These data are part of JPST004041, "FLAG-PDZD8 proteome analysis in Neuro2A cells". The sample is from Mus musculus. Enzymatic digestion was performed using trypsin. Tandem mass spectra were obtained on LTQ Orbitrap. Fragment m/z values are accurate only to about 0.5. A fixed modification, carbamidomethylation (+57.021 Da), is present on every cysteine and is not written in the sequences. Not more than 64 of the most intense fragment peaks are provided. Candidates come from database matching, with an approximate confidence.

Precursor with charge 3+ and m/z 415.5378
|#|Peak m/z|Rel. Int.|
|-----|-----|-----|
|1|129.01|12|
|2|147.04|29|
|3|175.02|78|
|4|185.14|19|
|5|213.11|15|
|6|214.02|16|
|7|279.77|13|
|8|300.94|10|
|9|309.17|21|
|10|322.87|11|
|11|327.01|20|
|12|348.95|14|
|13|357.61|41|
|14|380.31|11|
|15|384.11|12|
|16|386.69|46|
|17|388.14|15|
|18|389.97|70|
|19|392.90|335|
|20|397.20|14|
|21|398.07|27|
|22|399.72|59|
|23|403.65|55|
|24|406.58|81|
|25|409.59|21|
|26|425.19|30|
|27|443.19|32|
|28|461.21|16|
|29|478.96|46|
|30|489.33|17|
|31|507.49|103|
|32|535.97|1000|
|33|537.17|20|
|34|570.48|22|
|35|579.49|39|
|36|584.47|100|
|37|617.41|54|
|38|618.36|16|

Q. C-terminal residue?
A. R, that is, arginine.

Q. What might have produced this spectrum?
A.
* SSGGGDPEGLRGR	99%

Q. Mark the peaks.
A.
a2 147.04
y7++ 392.90
b6-H2O 443.19
y9++ 478.96
y10++ or b11++ 507.49
y11++ or b12++ 535.97
y12++ 579.49

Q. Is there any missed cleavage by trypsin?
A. The number of missed sites is 1: after R11.

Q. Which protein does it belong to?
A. Monofunctional C1-tetrahydrofolate synthase, mitochondrial (Mthfd1l, Q3V3R1), residues 37 to 49.

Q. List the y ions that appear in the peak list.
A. y7, y9 and y12.